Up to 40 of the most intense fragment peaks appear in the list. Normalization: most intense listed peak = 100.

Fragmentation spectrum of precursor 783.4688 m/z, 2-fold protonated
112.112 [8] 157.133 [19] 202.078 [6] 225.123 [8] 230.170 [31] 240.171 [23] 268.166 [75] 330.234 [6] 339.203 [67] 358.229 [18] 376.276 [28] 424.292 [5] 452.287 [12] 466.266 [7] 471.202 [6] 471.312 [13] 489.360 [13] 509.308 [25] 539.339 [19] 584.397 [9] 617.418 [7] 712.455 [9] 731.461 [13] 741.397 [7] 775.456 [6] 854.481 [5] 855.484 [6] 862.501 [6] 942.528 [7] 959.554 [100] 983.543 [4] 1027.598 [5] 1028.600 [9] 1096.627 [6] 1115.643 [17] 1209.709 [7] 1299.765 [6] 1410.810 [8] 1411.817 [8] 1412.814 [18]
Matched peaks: [(376.276, "y1"), (539.339, "y2"), (741.397, "y4"), (854.481, "y5"), (358.229, "b1"), (471.312, "b2"), (584.397, "b3"), (712.455, "b4"), (1027.598, "b7"), (330.234, "a1"), (230.170, "tag ion")]
Top candidate: (+229.16)-QLLQLSDYK(+229.16)
Probability: 99%
Alternatives: none
Modifications: a TMT 6/10/11-plex tag on the N-terminus and a TMT 6/10/11-plex tag on K9; Calculated monoisotopic mass: 1564.9230 Da; Bonds covered: 7 of 8; Peptide ends: one end was not made by the enzyme

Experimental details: Material from Chryseobacterium sp. P567 was analysed. Experimental condition: strain: WX1; material: cells; time: 24 h; medium: doxycycline degradation medium. Digestion of the proteins employed trypsin. Acquisition: HCD on Orbitrap Exploris 480.